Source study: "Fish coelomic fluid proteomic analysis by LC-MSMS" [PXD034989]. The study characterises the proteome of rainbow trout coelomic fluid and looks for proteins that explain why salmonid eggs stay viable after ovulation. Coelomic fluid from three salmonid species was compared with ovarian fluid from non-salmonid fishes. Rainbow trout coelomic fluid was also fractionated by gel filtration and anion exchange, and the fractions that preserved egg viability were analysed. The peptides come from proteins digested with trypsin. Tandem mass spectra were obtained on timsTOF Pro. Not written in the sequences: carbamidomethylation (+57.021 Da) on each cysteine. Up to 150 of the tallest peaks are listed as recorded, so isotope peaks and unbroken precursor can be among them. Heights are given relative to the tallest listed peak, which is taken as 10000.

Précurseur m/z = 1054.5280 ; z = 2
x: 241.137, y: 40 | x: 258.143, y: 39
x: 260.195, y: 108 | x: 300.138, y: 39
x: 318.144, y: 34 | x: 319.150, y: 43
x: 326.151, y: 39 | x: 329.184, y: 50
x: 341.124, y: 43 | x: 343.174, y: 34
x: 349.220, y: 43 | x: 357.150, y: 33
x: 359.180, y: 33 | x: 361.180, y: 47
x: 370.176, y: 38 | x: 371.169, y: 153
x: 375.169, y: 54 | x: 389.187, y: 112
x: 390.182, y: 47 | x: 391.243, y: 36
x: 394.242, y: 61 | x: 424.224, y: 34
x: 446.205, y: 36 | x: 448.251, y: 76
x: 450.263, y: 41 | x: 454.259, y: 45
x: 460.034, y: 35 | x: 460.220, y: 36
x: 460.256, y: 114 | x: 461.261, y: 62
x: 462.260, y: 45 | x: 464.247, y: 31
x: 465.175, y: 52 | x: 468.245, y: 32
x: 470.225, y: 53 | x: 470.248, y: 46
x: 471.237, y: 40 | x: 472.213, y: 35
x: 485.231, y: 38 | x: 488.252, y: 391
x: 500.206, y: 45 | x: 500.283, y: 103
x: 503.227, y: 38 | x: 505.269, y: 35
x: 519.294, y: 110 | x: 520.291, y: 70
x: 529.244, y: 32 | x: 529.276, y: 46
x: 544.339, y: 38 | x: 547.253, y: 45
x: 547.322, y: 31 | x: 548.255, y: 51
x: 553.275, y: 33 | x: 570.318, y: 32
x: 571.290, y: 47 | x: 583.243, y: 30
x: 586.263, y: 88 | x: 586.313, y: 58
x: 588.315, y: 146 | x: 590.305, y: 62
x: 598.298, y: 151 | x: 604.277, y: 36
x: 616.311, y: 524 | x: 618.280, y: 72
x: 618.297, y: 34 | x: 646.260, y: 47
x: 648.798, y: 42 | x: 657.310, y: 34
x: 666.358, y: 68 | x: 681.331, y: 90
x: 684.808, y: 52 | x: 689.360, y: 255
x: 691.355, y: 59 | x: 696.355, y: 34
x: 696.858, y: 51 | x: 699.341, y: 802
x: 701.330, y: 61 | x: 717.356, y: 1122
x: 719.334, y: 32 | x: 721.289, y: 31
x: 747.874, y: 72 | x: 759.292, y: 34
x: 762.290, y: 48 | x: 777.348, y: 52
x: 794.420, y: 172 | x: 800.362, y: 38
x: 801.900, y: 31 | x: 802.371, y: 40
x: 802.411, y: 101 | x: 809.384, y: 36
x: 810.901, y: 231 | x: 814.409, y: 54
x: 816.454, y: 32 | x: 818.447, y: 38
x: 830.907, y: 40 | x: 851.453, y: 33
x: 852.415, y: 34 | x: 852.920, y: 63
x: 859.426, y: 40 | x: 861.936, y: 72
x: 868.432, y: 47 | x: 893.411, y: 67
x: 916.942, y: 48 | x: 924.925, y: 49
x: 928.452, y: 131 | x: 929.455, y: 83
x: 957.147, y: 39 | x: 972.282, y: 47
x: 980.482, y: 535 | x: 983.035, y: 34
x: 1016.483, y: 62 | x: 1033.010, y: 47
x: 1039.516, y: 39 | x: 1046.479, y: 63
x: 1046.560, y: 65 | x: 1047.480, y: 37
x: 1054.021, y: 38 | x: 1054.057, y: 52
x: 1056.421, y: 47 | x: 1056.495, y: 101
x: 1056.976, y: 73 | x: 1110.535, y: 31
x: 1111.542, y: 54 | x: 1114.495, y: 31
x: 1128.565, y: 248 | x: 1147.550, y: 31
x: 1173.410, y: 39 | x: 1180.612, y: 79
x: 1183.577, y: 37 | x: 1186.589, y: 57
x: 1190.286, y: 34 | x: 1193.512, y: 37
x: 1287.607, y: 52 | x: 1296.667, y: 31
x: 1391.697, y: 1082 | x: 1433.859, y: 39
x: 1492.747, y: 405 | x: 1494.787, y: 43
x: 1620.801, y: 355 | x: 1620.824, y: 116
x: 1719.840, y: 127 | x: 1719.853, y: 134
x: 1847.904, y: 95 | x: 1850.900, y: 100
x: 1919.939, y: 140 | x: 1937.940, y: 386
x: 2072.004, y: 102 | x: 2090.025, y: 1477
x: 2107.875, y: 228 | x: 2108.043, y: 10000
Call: GISMVQTPNSLGEQFAGMIK
How sure: very strong, 99%
Mods: none; Formula: C91H150N24O29S2; Theoretical neutral mass: 2107.0442 Da; Precursor error: -1.3 ppm; Share of listed intensity explained: 73%; Bonds covered: 14 of 19; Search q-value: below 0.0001; Order not shown by the fragments: G1-I2, S10-L11, G12-E13, G17-M18, I19-K20
Peaks accounted for: 2108.04 (prec), 717.36 (b7), 1391.70 (y13), 699.34 (b7-H2O), 980.48 (y9), 616.31 (b6), 1492.75 (y14), 488.25 (b5), 1937.94 (y18), 1620.80 (y15), 689.36 (a7), 1128.57 (b11), 810.90 (y15²⁺), 794.42 (y7), 371.17 (b4-H2O), 598.30 (b6-H2O), 588.32 (a6), 1919.94 (y18-H2O), 1719.85 (y16), 928.45 (b9), 460.26 (a5), 389.19 (b4), 519.29 (y5), 260.20 (y2), 1850.90 (y17), 929.46 (b9 iso1), 1180.61 (y11), 448.25 (y4), 666.36 (y6), 461.26 (a5 iso1), 814.41 (b8), 1111.54 (b11-NH3), 696.86 (y13²⁺ iso1), 916.94 (y17-H2O²⁺), 258.14 (b3), 446.21 (SMVQ internal), 460.22 (MVQT internal), 696.36 (y13²⁺), 801.90 (y15-H2O²⁺)